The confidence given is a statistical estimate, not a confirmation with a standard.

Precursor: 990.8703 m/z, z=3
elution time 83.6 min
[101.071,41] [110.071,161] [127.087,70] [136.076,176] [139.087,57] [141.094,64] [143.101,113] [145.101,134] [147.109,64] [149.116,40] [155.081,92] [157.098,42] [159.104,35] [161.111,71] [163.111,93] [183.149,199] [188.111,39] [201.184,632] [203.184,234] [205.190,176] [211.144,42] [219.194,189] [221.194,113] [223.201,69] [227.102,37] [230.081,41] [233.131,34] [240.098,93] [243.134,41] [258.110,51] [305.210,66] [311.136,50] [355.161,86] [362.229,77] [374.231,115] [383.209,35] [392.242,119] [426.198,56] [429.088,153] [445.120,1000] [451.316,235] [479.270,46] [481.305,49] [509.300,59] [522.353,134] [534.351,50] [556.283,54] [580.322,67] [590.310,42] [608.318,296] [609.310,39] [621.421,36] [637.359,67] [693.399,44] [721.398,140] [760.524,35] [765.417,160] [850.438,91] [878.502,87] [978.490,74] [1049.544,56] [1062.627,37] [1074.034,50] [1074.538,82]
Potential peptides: {"[iTRAQ8plex]-SSEIEQAVQSLDRNGIDLLM[Oxidation]K[iTRAQ8plex]": "strong"}
PTMs: an iTRAQ 8-plex tag on the N-terminus, oxidation on M20 and an iTRAQ 8-plex tag on K21
Elemental formula: C112[13C]14H216N34[15N]2O43S
Monoisotopic mass: 2969.5953 Da
Intensity explained: 22%
Cleavages seen: 9 of 20
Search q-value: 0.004
Measured neutral mass: 2969.589 Da
Annotation: {"101.071": "imm. Q", "305.210": "whole tag", "392.242": "b1", "451.316": "y1", "479.270": "b2", "534.351": "y2-CH4SO", "580.322": "a3", "590.310": "b3-H2O", "608.318": "b3", "693.399": "a4", "721.398": "b4", "760.524": "y4-CH4SO", "850.438": "b5", "978.490": "b6", "1049.544": "b7", "1074.034": "b17++", "1074.538": "b17++ M+1"}

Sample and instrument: The sample was sourced from Rattus rattus. The sample: material: INS-1E insulinoma cells; strain: INS-1E. Proteins were cut into peptides with trypsin. Instrument: LTQ Orbitrap Velos, HCD.